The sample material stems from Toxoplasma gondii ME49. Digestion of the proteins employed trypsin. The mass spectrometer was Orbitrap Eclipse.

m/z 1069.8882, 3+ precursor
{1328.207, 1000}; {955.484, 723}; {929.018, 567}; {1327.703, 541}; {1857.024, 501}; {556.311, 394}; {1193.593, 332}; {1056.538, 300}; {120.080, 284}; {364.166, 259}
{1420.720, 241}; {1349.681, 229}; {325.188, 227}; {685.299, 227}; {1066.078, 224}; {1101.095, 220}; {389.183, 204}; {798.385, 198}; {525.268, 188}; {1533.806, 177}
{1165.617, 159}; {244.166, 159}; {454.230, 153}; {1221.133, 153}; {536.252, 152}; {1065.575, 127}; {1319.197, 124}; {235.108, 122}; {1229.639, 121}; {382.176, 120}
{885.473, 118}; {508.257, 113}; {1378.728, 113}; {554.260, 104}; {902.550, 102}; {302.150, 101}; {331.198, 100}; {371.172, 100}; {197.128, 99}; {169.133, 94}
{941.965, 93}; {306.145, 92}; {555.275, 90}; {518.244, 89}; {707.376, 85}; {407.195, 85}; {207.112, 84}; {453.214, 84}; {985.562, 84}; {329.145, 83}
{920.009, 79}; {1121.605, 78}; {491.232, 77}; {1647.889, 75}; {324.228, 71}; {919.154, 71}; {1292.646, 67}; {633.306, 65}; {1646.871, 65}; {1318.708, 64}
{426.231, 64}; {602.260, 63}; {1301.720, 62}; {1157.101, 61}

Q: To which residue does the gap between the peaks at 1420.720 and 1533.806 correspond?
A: It works out to 113.086, which fits leucine or isoleucine (L/I) (residue mass 113.084).

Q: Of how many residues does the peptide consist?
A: It has 32 residues.

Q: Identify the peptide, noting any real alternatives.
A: FSFATPVQEAC(+57.02)IPLLLAGVHTPGSSAPGASPK, very high, 99%

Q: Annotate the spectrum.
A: 120.080 [imm. F]; 169.133 [internal-PV-CO]; 197.128 [internal-PV]; 207.112 [a2]; 235.108 [b2]; 244.166 [y2]; 306.145 [internal-SFA]; 324.228 [internal-IPL]; 325.188 [internal-PVQ]; 329.145 [internal-QEA]; 331.198 [y3]; 364.166 [b3-H2O]; 371.172 [internal-C(+57.02)IP]; 382.176 [b3]; 407.195 [internal-SFAT]; 453.214 [b4]; 454.230 [internal-PVQE]; 525.268 [internal-PVQEA]; 536.252 [b5-H2O]; 554.260 [b5]; 556.311 [y6]; 633.306 [b6-H2O]; 685.299 [internal-PVQEAC(+57.02)]; 920.009 [y20-H2O++]; 929.018 [y20++]; 955.484 [y11]; 985.562 [y21++]; 1056.538 [y12]; 1065.575 [y22++]; 1066.078 [y22++ 13C]; 1101.095 [y23++]; 1157.101 [y24-NH3++]; 1165.617 [y24++]; 1193.593 [y13]; 1221.133 [y25-NH3++]; 1229.639 [y25++]; 1318.708 [y27-H2O++]; 1319.197 [y27-NH3++]; 1327.703 [y27++]; 1328.207 [y27++ 13C]; 1349.681 [y15]; 1420.720 [y16]; 1533.806 [y17]; 1857.024 [y20]

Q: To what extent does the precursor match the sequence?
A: By calculation the m/z is 1069.8884, which means an error of -0.2 ppm.